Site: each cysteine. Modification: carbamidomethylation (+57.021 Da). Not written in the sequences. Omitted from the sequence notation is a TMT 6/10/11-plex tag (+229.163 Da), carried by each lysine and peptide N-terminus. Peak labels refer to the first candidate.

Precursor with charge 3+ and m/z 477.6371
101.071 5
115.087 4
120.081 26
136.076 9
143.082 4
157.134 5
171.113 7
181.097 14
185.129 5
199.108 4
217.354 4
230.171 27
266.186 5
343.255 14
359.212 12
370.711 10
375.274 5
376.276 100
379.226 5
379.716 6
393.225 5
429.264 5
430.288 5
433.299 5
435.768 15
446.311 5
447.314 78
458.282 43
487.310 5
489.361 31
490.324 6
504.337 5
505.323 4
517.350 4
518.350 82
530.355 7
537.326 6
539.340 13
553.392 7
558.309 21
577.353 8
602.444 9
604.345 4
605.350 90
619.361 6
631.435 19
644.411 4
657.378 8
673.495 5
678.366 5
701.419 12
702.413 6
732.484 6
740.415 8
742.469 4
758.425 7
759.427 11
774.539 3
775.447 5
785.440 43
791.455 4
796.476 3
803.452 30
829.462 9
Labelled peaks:
* 376.28 = y1
* 489.36 = y2
* 602.44 = y3
* 429.26 = b2
* 558.31 = b3
* 657.38 = b4
* 758.43 = b5
* 829.46 = b6
* 740.42 = b5-H2O
* 101.07 = imm. Q
* 230.17 = tag ion
Best candidate: AQEVTALLK (very high, 99%)
PTMs: only the fixed ones | Theoretical neutral mass: 1429.8910 Da | Intensity explained: 25% | Cleavages seen: 7 of 8 | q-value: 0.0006 | Order not fixed by the main ion series: A1-Q2

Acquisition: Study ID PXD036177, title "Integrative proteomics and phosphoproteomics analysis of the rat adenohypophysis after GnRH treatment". Sample origin: Rattus norvegicus. Experimental condition: material: adenohypophysis; multiplexed conditions: negative control and GnRH (gonadorelin) treated. Enzymatic digestion was performed using trypsin. Spectra from Q Exactive HF, fragmentation method HCD.